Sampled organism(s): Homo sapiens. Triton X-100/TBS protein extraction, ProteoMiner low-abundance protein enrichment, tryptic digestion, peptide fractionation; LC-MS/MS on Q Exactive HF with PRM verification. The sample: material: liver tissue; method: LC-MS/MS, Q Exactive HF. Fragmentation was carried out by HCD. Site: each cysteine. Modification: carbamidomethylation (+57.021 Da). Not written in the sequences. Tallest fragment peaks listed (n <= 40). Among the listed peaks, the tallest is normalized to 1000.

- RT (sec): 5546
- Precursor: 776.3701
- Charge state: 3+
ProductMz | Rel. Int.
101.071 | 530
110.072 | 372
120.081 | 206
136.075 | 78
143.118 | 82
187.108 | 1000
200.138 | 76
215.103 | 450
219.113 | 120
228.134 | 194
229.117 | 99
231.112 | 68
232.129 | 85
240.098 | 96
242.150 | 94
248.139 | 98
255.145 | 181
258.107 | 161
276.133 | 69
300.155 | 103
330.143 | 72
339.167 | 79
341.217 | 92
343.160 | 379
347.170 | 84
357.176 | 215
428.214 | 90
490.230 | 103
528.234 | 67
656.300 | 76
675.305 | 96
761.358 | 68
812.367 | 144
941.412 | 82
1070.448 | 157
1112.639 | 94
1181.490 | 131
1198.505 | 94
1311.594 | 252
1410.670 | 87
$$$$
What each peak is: 187.108 a2 | 101.071 imm. Q | 215.103 b2 | 343.160 b3 | 110.072 imm. H | 1311.594 y11 | 357.176 int. VEQ | 120.081 imm. F | 228.134 int. VQ | 255.145 y2 | 258.107 int. EQ | 1070.448 y9 | 812.367 y7 | 1181.490 y10-NH3 | 219.113 int. FA | 300.155 int. AVE | 490.230 b4 | 229.117 int. VE | 248.139 int. QF-CO | 240.098 int. EQ-H2O | 675.305 y6 | 242.150 int. LQ | 1198.505 y10 | 341.217 int. QVL | 428.214 int. AVEQ | 1410.670 y12 | 347.170 int. QFA | 941.412 y8 | 339.167 int. VEQ-H2O | 656.300 y11++ | 200.138 int. VQ-CO | 276.133 int. QF | 761.358 y13-NH3++ | 528.234 y5
Top candidate: DVQFAVEQVLQEEHFDASHV (0.99)
PTMs: none; Theoretical neutral mass: 2326.0866 Da; Precursor mass error: +0.8 ppm; From protein: Acylamino-acid-releasing enzyme (APEH, P13798); Organism: Homo sapiens; Measured neutral mass: 2326.088 Da